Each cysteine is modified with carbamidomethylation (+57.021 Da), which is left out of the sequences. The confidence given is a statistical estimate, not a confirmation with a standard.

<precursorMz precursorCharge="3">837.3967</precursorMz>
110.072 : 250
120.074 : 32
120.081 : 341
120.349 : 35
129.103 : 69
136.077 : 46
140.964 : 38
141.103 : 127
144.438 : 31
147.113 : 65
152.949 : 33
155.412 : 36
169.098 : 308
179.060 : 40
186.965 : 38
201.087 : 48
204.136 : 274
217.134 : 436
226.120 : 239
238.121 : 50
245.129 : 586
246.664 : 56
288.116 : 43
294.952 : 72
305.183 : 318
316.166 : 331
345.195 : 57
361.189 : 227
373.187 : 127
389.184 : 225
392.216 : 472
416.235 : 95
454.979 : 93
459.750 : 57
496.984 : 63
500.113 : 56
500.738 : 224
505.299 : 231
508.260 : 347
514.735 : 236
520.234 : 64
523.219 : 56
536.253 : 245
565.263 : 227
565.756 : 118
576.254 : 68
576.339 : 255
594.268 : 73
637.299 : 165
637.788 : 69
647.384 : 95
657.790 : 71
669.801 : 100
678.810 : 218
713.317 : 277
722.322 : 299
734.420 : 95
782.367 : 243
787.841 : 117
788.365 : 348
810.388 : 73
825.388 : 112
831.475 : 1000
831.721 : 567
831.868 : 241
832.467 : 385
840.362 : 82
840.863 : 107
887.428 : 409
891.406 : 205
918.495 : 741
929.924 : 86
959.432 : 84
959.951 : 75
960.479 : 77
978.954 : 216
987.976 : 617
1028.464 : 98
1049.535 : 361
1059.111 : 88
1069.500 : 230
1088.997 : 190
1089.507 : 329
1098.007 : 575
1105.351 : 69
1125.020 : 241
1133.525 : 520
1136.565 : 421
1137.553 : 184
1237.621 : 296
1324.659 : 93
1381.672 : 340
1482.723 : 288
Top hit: FPAGYGGSPGHTGSTSMSPSAALSTGK
Chance of being right: 0.99
Alternative assignments: none in contention
Mods: none | Elemental formula: C107H164N30O38S | Monoisotopic mass: 2509.1544 Da | Precursor mass error: +5.5 ppm | Matched intensity: 72% | Bond coverage: 21 of 26 | Neutral mass: 2509.168 Da | Residues whose order the peaks leave open: F1-P2, G6-S8, P9-G10, P19-S20
Fragment assignments: 110.072 (imm. H); 120.081 (imm. F); 129.103 (y1-H2O); 136.077 (imm. Y); 141.103 (internal-PA-CO); 147.113 (y1); 169.098 (internal-PA); 204.136 (y2); 217.134 (a2); 226.120 (internal-PAG); 245.129 (b2); 305.183 (y3); 316.166 (b3); 345.195 (a4); 373.187 (b4); 389.184 (internal-PAGY); 392.216 (y4); 416.235 (y9++); 459.750 (y10++); 505.299 (y5); 508.260 (a5); 514.735 (b11++); 536.253 (b5); 565.263 (b12++); 576.339 (y6); 647.384 (y7); 678.810 (b15-H2O++); 722.322 (b16-H2O++); 787.841 (b17-H2O++); 810.388 (y17++); 831.721 (precursor-NH3+++); 840.362 (b18++); 840.863 (b18++ isotope); 887.428 (y19++); 891.406 (b10); 918.495 (y10); 978.954 (y22-H2O++); 987.976 (y22++); 1028.464 (b11); 1049.535 (y11); 1069.500 (y23++); 1088.997 (y24-H2O++); 1089.507 (y24-NH3++); 1098.007 (y24++); 1125.020 (y25-NH3++); 1133.525 (y25++); 1136.565 (y12); 1237.621 (y13); 1324.659 (y14); 1381.672 (y15); 1482.723 (y16)

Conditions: The sample analysed here came from Homo sapiens. Peptides were produced with trypsin as the protease. Fragmentation = HCD.